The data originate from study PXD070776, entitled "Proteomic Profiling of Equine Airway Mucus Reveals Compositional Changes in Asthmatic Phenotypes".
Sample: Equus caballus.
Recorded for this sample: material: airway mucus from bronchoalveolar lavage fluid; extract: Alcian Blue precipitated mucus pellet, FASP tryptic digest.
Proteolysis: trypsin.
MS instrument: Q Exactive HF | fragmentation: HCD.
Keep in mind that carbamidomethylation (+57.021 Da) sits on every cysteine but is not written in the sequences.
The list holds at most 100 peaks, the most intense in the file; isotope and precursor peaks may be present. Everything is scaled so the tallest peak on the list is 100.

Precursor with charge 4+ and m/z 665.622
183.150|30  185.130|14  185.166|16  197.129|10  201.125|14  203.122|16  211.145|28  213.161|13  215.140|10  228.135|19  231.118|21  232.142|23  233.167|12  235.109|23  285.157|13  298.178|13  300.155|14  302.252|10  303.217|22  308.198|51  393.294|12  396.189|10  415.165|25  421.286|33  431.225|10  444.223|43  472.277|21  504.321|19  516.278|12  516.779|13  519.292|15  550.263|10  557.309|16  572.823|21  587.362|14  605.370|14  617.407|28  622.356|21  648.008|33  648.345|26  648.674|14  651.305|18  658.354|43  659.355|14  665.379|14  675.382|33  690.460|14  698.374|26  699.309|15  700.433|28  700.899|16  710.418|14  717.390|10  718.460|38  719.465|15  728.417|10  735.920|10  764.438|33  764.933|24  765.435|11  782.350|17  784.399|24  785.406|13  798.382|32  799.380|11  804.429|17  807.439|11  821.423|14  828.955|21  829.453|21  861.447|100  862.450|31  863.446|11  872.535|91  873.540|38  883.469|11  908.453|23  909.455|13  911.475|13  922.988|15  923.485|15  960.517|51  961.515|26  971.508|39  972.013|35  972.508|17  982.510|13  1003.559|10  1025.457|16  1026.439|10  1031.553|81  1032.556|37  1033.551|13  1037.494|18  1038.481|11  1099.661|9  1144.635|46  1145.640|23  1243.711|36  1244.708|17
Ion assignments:
* 183.15 = a2
* 185.13 = int IA
* 185.17 = int VI-CO
* 197.13 = int PV
* 201.13 = int VT
* 211.15 = b2
* 213.16 = int VI
* 228.14 = int AGV
* 285.16 = int GAGV
* 298.18 = int PVT
* 303.22 = y2
* 308.20 = b3
* 415.17 = int PGME
* 421.29 = b4
* 431.23 = y8^2
* 504.32 = int PPLPV
* 516.28 = y10^2
* 516.78 = y10^2 13C
* 519.29 = y4
* 572.82 = y11^2
* 605.37 = int PPLPVT
* 617.41 = b6
* 622.36 = y12^2
* 648.01 = y20^3
* 648.35 = y20^3 13C
* 648.67 = y20^3 13C2
* 658.35 = y6-NH3
* 659.36 = y6-NH3 13C
* 675.38 = y6
* 690.46 = a7
* 700.43 = b7-H2O
* 718.46 = b7
* 719.47 = b7 13C
* 735.92 = y15^2
* 764.44 = y16^2
* 764.93 = y16^2 13C
* 765.44 = y16^2 13C2
* 804.43 = y7
* 828.96 = y17^2
* 829.45 = y17^2 13C
* 861.45 = y8
* 862.45 = y8 13C
* 863.45 = y8 13C2
* 872.54 = b9
* 873.54 = b9 13C
* 922.99 = y19^2
* 923.49 = y19^2 13C
* 960.52 = y9
* 961.52 = y9 13C
* 971.51 = y20^2
* 972.01 = y20^2 13C
* 972.51 = y20^2 13C2
* 1003.56 = b10
* 1031.55 = y10
* 1032.56 = y10 13C
* 1033.55 = y10 13C2
* 1144.64 = y11
* 1145.64 = y11 13C
* 1243.71 = y12
* 1244.71 = y12 13C
Top candidate: LPPLPVTPGMEGAGVVIAVGEGVTDRK (near certain)
Modifications: none
Calculated monoisotopic mass: 2658.4415 Da
Bond coverage: 19 of 26
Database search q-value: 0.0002
Source protein: Synaptic vesicle membrane protein VAT-1 homolog (VAT1, F6XC16)
Position in protein: 110-136
Species: Equus caballus
Order not shown by the fragments: L1-P2, P5-V6, A13-V15, G22-V23, T24-D25, R26-K27